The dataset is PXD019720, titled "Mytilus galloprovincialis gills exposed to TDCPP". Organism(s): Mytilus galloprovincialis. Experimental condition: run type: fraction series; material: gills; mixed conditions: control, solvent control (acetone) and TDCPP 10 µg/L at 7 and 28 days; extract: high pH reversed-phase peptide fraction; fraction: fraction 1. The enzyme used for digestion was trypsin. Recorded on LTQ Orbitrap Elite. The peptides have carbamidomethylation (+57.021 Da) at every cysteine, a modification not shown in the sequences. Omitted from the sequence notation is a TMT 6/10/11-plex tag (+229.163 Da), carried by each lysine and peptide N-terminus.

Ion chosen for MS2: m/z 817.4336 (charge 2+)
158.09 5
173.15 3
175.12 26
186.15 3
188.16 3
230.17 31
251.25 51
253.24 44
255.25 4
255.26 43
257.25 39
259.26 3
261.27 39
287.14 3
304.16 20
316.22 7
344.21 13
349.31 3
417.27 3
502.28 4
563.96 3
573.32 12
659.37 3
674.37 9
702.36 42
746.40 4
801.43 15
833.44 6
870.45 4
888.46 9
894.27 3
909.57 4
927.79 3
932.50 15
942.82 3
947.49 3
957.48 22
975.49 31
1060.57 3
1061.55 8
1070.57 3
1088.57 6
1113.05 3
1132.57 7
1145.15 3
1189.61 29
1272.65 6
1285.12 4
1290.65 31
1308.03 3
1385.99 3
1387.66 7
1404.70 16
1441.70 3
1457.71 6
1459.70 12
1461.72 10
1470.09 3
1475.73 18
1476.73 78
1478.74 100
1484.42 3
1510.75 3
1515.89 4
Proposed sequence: NTGAEVSSILEER
Confidence in the match: firm
Other contenders: none found
Formula: C65[13C]4H117N18[15N]O26; Monoisotopic mass: 1632.8522 Da; Precursor mass error: +0.3 ppm; Source protein: ATP synthase subunit alpha (MGAL_10B056553, A0A8B6CRC1); Observed mass: 1632.853 Da; Stretches of unproven order: L10-E11
Peak identities:
158.09 5 y1-NH3
173.15 3 none
175.12 26 y1
186.15 3 none
188.16 3 none
230.17 31 cleaved tag
251.25 51 none
253.24 44 none
255.25 4 none
255.26 43 none
257.25 39 none
259.26 3 none
261.27 39 none
287.14 3 y2-NH3
304.16 20 y2
316.22 7 a1
344.21 13 b1
349.31 3 none
417.27 3 a2
502.28 4 b3
563.96 3 none
573.32 12 b4
659.37 3 y5
674.37 9 a5
702.36 42 b5
746.40 4 y6
801.43 15 b6
833.44 6 y7
870.45 4 b7-H2O
888.46 9 b7
894.27 3 none
909.57 4 none
927.79 3 none
932.50 15 y8
942.82 3 none
947.49 3 a8
957.48 22 b8-H2O
975.49 31 b8
1060.57 3 none
1061.55 8 y9
1070.57 3 b9-H2O
1088.57 6 b9
1113.05 3 none
1132.57 7 y10
1145.15 3 none
1189.61 29 y11
1272.65 6 y12-H2O
1285.12 4 none
1290.65 31 y12
1308.03 3 none
1385.99 3 none
1387.66 7 none
1404.70 16 none
1441.70 3 none
1457.71 6 none
1459.70 12 none
1461.72 10 none
1470.09 3 none
1475.73 18 none
1476.73 78 none
1478.74 100 none
1484.42 3 none
1510.75 3 none
1515.89 4 none